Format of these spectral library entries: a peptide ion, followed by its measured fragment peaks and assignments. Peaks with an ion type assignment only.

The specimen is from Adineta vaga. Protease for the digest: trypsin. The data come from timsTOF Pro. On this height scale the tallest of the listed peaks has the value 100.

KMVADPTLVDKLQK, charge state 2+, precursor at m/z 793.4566
275.171 [18] <y2>, 286.139 [14] <internal VAD>, 342.184 [18] <b3-NH3>, 359.213 [53] <b3>, 411.262 [28] <internal PTLV>,
516.352 [27] <y4>, 521.317 [20] <y9^2+>, 528.257 [26] <b5-NH3>, 545.275 [100] <b5>, 711.897 [13] <b13-NH3^2+>,
713.418 [16] <y6-NH3>, 743.372 [15] <b7>, 784.952 [15] <prec-NH3^2+>, 955.531 [42] <b9>, 1041.634 [83] <y9>,
1156.661 [23] <y10>
Confidence: firm

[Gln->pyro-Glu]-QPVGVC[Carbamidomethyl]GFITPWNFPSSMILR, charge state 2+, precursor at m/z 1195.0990
308.160 [5] <b3>, 365.125 [18] <internal C[Carbamidomethyl]GF>, 365.182 [11] <b4>, 401.288 [5] <y3>, 436.256 [46] <a5>,
464.251 [62] <b5>, 478.213 [8] <internal C[Carbamidomethyl]GFI>, 532.330 [8] <y4>, 619.354 [7] <y5>, 624.283 [56] <b6>,
681.305 [53] <b7>, 706.394 [8] <y6>, 800.376 [40] <a8>, 803.445 [95] <y7>, 828.369 [100] <b8>,
941.455 [74] <b9>, 950.512 [26] <y8>, 954.964 [5] <y16-NH3^2+>, 963.476 [18] <y16^2+>, 1024.487 [19] <b10-H2O>,
1042.507 [57] <b10>, 1064.563 [11] <y9>, 1091.049 [7] <y19^2+>, 1186.087 [8] <prec-H2O^2+>, 1347.688 [50] <y11>,
1448.738 [23] <y12>, 1586.732 [6] <b14>
Confidence: firm

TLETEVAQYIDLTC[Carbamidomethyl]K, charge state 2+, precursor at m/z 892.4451
307.140 [15] <y2>, 326.171 [20] <b3-H2O>, 344.183 [21] <b3>, 360.140 [16] <internal ETE>, 408.192 [54] <y3>,
427.222 [19] <b4-H2O>, 445.231 [21] <b4>, 546.274 [19] <a5>, 556.262 [55] <b5-H2O>, 574.270 [52] <b5>,
636.300 [95] <y5>, 655.332 [37] <b6-H2O>, 673.338 [19] <b6>, 726.367 [12] <b7-H2O>, 744.379 [21] <b7>,
749.386 [31] <y6>, 785.379 [14] <y13^2+>, 872.439 [32] <b8>, 883.439 [23] <prec-H2O^2+>, 912.451 [87] <y7>,
1017.496 [12] <b9-H2O>, 1035.498 [43] <b9>, 1040.513 [56] <y8>, 1111.547 [100] <y9>, 1210.603 [12] <y10>,
1339.649 [14] <y11>, 1440.718 [17] <y12>
Confidence: firm